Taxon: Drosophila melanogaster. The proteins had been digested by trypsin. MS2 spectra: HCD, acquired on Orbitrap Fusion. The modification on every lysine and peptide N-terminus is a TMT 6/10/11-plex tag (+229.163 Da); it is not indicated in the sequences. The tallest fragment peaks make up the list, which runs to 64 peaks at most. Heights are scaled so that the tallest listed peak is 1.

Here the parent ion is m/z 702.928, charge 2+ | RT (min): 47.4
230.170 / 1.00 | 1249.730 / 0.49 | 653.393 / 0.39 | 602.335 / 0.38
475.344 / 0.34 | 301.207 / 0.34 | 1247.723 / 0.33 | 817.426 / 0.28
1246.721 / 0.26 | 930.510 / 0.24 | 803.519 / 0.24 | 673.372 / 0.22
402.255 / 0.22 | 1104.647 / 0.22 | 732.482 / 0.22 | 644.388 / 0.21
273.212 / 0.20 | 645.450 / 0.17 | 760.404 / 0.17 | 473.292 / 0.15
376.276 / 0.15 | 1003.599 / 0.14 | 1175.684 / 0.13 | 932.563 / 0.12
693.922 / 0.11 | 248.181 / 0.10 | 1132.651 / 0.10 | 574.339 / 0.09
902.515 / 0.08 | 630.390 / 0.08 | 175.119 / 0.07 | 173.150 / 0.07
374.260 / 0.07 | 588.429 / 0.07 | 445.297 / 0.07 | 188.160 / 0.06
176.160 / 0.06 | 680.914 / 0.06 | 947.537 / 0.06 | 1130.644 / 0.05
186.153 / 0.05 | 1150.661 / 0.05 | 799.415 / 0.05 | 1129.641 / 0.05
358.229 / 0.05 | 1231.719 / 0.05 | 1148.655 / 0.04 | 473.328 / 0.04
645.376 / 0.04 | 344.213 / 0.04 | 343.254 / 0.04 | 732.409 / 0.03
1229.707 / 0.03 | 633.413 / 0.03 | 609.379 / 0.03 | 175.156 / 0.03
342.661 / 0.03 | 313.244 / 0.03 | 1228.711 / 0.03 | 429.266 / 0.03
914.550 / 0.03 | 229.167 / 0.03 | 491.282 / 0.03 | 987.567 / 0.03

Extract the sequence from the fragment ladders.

Precursor m/z 702.928 at 2+ works out to 1403.841 Da neutral mass.

The y series goes from the C-terminus, and its starting value is water plus a proton (19.018):
y2 475.344: +456.326 = maybe K(+229.16) + V; order not shown
y3 588.429: +113.085 = L/I
y4 645.450: +57.021 = G
y5 732.482: +87.032 = S
y6 803.519: +71.037 = A
y7 932.563: +129.044 = E
y8 1003.599: +71.036 = A
y9 1104.647: +101.048 = T
Subtracting the last y ion from MH+: 300.20 = A with the terminal +229.16

b series, reading in from the N-terminus, initial value a proton (1.007):
b1 301.207: +300.200 = A with the terminal +229.16
b2 402.255: +101.048 = T
b3 473.292: +71.037 = A
b4 602.335: +129.043 = E
b5 673.372: +71.037 = A
b6 760.404: +87.032 = S
b7 817.426: +57.022 = G
b8 930.510: +113.084 = L/I
Final b -> MH+ less water: 456.33 = maybe K(+229.16) + V; order not shown

Putting the steps together: ATAEASGL(456.326 Da). This is not a full sequence. Each L may be isoleucine.

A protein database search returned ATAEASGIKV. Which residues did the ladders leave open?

K(+229.16)V weighs 456.326, for the gap of 456.326.
Its calculated mass is 1403.839 Da, and the precursor gives 1403.841.

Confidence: high, 99%
Fragment ions:
y2 475.344
y3 588.429
y4 645.450
y5 732.482
y6 803.519
y7 932.563
y8 1003.599
y9 1104.647
b1 301.207
b2 402.255
b3 473.292
b4 602.335
b5 673.372
b6 760.404
b7 817.426
b8 930.510
b9++ 644.388
y5-NH3++ 358.229
y7-H2O 914.550
b7-H2O 799.415
a1 273.212
a2 374.260
a3 445.297
a4 574.339
a5 645.376
a6 732.409
a8 902.515
precursor-H2O++ 693.922
intact tag 230.170